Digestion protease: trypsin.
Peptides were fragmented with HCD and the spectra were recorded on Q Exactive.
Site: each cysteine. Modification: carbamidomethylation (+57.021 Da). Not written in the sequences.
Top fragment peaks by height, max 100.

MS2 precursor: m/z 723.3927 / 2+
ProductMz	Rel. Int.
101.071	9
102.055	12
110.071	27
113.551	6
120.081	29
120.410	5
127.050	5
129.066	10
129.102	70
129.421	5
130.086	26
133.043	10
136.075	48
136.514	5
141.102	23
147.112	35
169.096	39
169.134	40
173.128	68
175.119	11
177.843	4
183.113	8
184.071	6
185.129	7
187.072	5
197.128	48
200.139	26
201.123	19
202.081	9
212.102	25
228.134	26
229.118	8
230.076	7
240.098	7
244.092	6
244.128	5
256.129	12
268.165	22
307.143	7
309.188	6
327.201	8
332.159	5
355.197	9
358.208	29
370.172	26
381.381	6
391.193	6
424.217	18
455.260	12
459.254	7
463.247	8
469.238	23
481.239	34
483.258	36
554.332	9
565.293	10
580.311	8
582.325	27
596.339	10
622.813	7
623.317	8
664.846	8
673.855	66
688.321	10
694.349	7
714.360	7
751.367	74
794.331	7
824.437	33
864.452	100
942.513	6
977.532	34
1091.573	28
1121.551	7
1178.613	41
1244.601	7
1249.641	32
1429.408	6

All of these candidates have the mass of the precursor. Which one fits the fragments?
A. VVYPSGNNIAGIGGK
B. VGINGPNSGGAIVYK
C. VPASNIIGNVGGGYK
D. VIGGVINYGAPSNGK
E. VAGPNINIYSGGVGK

Choice C (VPASNIIGNVGGGYK). Matches among the b and y ions: 3 for A, 2 for B, 17 for C, 3 for D and 4 for E.

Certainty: 99%
Peaks accounted for:
mz,ion
129.102,y1-H2O
130.086,y1-NH3
136.075,imm. Y
141.102,PA-CO internal
147.112,y1
169.096,PA internal
169.134,a2
184.071,SN-H2O internal
197.128,b2
200.139,NI-CO internal
202.081,SN internal
228.134,NI internal
256.129,PAS internal
268.165,b3
327.201,a4
355.197,b4
370.172,PASN internal
424.217,y4
469.238,b5
481.239,y5
483.258,PASNI internal
554.332,a6
565.293,b6-NH3
580.311,y6
582.325,b6
596.339,PASNII internal
664.846,y14-H2O^2
673.855,y14^2
694.349,y7
751.367,y8
864.452,y9
977.532,y10
1091.573,y11
1178.613,y12
1249.641,y13